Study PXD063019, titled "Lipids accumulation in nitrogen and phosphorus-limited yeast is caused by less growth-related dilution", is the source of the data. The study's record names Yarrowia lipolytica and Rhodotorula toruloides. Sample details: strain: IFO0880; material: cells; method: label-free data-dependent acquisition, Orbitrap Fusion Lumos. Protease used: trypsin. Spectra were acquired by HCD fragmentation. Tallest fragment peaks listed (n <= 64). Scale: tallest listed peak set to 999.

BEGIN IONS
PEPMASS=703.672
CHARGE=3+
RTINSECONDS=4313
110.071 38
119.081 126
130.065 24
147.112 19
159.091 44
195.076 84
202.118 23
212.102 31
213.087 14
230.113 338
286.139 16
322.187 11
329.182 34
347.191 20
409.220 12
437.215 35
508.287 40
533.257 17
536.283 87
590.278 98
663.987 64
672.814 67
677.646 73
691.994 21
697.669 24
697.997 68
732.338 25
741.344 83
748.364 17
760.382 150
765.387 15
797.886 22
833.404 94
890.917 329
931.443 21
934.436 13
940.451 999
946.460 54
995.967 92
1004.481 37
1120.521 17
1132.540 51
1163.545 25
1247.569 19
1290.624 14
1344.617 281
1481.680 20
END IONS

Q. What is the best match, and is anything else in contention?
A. TQVDALHPDWWGLGGEAEK (0.99)

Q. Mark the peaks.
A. [(110.07, "H immonium"), (147.11, "y1"), (159.09, "W immonium"), (202.12, "a2"), (212.10, "b2-H2O"), (213.09, "b2-NH3"), (230.11, "b2"), (286.14, "int(VDA)"), (322.19, "int(ALH)"), (329.18, "b3"), (347.19, "y3"), (437.22, "int(DALH)"), (533.26, "y5"), (590.28, "y6"), (672.81, "y12^2"), (697.67, "precursor-H2O^3"), (698.00, "precursor-NH3^3"), (732.34, "y13-H2O^2"), (741.34, "y13^2"), (748.36, "b7-NH3"), (760.38, "y8"), (765.39, "b7"), (797.89, "y14^2"), (833.40, "y15^2"), (890.92, "y16^2"), (931.44, "y17-H2O^2"), (940.45, "y17^2"), (946.46, "y9"), (995.97, "y18-NH3^2"), (1004.48, "y18^2"), (1132.54, "y10"), (1163.55, "b10"), (1247.57, "y11"), (1344.62, "y12"), (1481.68, "y13")]

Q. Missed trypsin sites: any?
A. None were missed.

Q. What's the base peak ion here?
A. Assignment for m/z 940.451: y17^2, i.e. the last 17 residues (VDALHPDWWGLGGEAEK), charge 2+.

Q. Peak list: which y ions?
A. y1, y3, y5, y6, y8, y9, y10, y11, y12, y13, y14, y15, y16, y17 and y18.